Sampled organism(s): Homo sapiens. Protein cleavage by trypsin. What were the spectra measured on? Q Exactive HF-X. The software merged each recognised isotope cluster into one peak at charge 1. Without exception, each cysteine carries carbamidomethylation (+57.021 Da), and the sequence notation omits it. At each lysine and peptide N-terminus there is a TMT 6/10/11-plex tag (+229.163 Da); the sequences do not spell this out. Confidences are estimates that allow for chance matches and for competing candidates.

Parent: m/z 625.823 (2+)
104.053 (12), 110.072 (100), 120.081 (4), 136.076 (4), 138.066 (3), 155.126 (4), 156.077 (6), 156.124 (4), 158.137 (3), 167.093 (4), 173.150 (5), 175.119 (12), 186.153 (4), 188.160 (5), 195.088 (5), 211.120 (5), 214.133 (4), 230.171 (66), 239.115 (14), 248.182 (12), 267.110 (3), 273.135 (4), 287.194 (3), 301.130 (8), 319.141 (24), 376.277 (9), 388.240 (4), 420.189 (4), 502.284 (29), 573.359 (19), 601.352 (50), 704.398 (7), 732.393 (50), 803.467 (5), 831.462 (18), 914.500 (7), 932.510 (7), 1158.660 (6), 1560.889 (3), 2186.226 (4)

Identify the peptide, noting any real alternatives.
{"GTNVMVTHY": 0.99}

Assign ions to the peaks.
104.053,M immonium
110.072,H immonium
136.076,Y immonium
211.120,internal TH-CO
230.171,whole tag
239.115,internal TH
287.194,b(1)
301.130,y(2)-H2O
319.141,y(2)
388.240,b(2)
420.189,y(3)
502.284,b(3)
573.359,a(4)
601.352,b(4)
704.398,a(5)
732.393,b(5)
803.467,a(6)
831.462,b(6)
914.500,b(7)-H2O
932.510,b(7)

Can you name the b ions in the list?
b1, b2, b3, b4, b5, b6 and b7.